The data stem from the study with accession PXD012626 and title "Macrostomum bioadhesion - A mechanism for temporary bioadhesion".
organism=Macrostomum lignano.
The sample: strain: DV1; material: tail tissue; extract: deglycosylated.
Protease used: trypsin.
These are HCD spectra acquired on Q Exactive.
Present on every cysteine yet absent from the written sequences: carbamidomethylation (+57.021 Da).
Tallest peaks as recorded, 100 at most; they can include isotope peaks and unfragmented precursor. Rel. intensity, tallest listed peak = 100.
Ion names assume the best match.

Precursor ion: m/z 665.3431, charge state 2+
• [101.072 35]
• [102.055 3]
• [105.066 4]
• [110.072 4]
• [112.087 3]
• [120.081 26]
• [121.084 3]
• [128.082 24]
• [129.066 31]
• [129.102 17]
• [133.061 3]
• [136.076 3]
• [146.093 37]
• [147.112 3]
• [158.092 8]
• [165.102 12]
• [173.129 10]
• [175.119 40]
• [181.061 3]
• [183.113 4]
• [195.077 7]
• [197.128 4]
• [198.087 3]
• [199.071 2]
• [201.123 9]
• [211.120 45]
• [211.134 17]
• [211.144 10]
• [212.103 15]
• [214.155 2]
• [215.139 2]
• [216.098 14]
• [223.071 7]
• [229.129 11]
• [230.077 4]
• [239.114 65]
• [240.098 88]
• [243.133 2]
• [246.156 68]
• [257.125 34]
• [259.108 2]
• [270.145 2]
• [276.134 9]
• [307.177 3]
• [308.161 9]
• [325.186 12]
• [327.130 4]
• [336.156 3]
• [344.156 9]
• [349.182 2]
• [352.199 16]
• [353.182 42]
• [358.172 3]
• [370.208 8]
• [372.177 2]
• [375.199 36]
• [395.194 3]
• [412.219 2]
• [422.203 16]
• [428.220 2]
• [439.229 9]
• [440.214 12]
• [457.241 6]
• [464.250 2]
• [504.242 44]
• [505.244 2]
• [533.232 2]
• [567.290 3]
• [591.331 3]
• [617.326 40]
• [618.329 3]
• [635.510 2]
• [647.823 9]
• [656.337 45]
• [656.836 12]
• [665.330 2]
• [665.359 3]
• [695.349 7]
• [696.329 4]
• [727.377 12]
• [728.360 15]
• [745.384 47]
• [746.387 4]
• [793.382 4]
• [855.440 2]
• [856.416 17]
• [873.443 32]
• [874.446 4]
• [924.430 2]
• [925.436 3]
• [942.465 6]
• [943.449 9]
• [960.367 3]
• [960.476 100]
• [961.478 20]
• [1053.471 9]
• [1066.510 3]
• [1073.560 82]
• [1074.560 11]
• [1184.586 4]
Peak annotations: 960.476 y8, 240.098 b2-NH3, 1073.560 y9, 246.156 y2, 239.114 b2-H2O, 745.384 y6, 656.337 precursor-H2O^2, 504.242 y4, 353.182 b3-NH3, 175.119 y1, 617.326 y5, 375.199 y3, 101.072 a1, 257.125 b2, 873.443 y7, 961.478 y8 isotope, 856.416 y7-NH3, 352.199 b3-H2O, 728.360 y6-NH3, 216.098 int. SQ, 440.214 b4-NH3, 656.836 precursor-H2O^2 isotope, 727.377 y6-H2O, 1074.560 y9 isotope, 229.129 a2, 173.129 int. LS-CO, 439.229 b4-H2O, 943.449 y8-NH3, 201.123 int. LS, 344.156 int. SQQ, 158.092 y1-NH3, 370.208 b3, 695.349 b6-H2O, 942.465 y8-H2O, 457.241 b4, 874.446 y7 isotope, 696.329 b6-NH3, 746.387 y6 isotope, 1184.586 y10-NH3, 183.113 int. LS-H2O, 198.087 int. SQ-H2O, 102.055 immonium E, 618.329 y5 isotope, 358.172 y3-NH3, 1066.510 b9-H2O, 567.290 b5-H2O, 112.087 immonium R-NH3, 855.440 y7-H2O, 372.177 int. LEE, 428.220 y7-H2O^2, 243.133 int. LE, 505.244 y4 isotope, 215.139 int. LE-CO
Peptide candidates:
1. QQLSQQLEEAR (0.99)
Theoretical neutral mass: 1328.6684 Da
Mass error: +2.4 ppm
Explained intensity: 73%
Neutral mass: 1328.672 Da